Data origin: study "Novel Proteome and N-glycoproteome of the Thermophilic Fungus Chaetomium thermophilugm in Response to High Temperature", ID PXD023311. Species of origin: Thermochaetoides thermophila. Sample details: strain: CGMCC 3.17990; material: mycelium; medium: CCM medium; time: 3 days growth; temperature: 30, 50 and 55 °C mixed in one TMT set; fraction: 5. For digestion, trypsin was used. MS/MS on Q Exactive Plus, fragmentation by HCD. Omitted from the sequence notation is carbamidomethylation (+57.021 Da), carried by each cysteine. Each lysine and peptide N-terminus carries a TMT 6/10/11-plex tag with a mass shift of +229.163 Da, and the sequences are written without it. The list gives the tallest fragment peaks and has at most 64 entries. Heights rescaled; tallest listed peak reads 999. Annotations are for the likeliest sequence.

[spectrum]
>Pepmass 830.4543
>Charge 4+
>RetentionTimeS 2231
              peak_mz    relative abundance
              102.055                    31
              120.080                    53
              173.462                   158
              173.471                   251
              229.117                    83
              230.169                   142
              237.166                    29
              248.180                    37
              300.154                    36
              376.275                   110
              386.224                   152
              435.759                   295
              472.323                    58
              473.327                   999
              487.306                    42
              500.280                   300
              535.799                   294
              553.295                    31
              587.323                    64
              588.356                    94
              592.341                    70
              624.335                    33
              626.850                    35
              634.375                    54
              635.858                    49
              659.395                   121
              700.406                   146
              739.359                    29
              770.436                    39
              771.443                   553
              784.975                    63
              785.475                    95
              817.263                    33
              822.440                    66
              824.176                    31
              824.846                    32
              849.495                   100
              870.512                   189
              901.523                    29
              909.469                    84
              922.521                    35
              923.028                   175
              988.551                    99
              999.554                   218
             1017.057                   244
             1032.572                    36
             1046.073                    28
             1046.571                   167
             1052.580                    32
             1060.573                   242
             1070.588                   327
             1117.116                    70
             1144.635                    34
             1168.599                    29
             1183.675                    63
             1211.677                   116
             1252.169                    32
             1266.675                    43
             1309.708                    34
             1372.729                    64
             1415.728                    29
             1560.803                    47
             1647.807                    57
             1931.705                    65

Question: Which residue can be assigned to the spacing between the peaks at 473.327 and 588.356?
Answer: The separation is 115.029, consistent with aspartate (D) at residue mass 115.027.

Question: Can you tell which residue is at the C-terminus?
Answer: K = lysine.

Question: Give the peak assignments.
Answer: 376.275 y1 +K, 473.327 y2 +P, 237.166 y2++, 588.356 y3 +D, 659.395 y4 +A, 901.523 y6 +EL, 1211.677 y9 +PVN, 784.975 y10++ +K, 849.495 y11++ +E, 923.028 y12++ +F, 587.323 b3 +DLE, 700.406 b4 +L, 771.443 b5 +A, 870.512 b6 +V, 999.554 b7 +E, 1070.588 b8 +A, 1183.675 b9 +L, 1052.580 b8-H2O, 1309.708 b11-H2O, 229.117 internal VE, 300.154 internal AVE, 487.306 internal EK, 553.295 internal PVNEL, 624.335 internal PVNELA, 634.375 internal FEK, 102.055 imm E, 120.080 imm F, 230.169 cleaved tag, 785.475 y10++ iso1

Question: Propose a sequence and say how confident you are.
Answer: DLELAVEALSGM(ox)FEKPVNELADPK - near certain, 99%

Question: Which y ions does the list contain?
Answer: y1, y2, y3, y4, y6, y9, y10, y11 and y12.

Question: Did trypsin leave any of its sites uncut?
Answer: It has none.

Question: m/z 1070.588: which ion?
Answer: The peak at m/z 1070.588 is assigned to b8, which represents the first 8 residues (DLELAVEA), charge 1+.

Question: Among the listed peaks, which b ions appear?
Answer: b3, b4, b5, b6, b7, b8 and b9.